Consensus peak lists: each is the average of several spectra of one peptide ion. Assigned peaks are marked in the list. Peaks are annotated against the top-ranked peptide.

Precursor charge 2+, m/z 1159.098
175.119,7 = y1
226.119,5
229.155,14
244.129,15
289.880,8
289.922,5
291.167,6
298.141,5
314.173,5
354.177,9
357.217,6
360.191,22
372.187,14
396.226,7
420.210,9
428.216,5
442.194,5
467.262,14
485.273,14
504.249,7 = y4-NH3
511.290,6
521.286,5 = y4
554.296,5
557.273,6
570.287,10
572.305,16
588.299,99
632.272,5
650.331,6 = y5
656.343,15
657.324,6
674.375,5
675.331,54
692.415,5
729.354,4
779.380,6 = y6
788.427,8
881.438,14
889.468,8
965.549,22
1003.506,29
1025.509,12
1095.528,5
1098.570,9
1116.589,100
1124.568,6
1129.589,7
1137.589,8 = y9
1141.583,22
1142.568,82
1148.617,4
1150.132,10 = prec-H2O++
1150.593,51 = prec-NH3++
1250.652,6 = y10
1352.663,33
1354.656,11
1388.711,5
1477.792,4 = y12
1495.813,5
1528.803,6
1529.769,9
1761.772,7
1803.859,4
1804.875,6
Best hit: RQQAQVEQVLKTEEEQFAR
Chance of being right: 90%
Not ruled out: none close
Formula: C98H161N31O34
Share of listed intensity explained: 12%
Residues whose order the peaks leave open: R1-E7, Q8-V9, K11-E13, Q16-A18

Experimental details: Organism: Escherichia coli. Fragmentation = HCD.